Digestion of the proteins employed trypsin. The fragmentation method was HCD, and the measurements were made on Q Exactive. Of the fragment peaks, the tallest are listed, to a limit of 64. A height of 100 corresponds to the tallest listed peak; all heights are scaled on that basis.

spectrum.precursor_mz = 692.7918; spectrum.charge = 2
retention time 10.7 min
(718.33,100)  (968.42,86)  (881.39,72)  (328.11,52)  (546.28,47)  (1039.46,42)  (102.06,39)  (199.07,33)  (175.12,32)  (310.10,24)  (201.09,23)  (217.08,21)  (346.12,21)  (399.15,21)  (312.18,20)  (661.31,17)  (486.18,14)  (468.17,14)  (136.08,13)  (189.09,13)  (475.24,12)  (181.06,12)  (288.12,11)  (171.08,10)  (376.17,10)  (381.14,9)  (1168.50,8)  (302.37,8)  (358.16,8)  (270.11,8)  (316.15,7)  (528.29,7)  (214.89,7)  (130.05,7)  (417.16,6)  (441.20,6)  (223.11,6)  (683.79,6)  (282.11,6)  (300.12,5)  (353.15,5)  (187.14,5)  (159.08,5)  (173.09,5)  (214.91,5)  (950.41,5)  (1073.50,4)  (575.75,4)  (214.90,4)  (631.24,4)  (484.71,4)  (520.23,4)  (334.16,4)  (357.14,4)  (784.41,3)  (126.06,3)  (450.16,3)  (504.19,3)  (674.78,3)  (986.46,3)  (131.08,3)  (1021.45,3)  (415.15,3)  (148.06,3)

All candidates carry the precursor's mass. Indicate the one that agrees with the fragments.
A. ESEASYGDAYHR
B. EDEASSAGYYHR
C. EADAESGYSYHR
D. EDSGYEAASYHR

A, sequence ESEASYGDAYHR. Tally of matched b and y ions: 17 for A, 3 for B, 4 for C and 3 for D.

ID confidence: confident
Annotated peaks:
m/z 102.06: a1
m/z 131.08: int. AS-CO
m/z 136.08: imm Y
m/z 159.08: int. AS
m/z 173.09: int. EA-CO
m/z 175.12: y1
m/z 189.09: a2
m/z 199.07: b2-H2O
m/z 201.09: int. EA
m/z 217.08: b2
m/z 270.11: int. SEA-H2O
m/z 288.12: int. SEA
m/z 312.18: y2
m/z 328.11: b3-H2O
m/z 346.12: b3
m/z 399.15: b4-H2O
m/z 417.16: b4
m/z 441.20: y7^2
m/z 475.24: y3
m/z 484.71: y8^2
m/z 486.18: b5-H2O
m/z 504.19: b5
m/z 520.23: y9^2
m/z 546.28: y4
m/z 575.75: y10-H2O^2
m/z 661.31: y5
m/z 683.79: precursor-H2O^2
m/z 718.33: y6
m/z 881.39: y7
m/z 950.41: y8-H2O
m/z 968.42: y8
m/z 1021.45: y9-H2O
m/z 1039.46: y9
m/z 1168.50: y10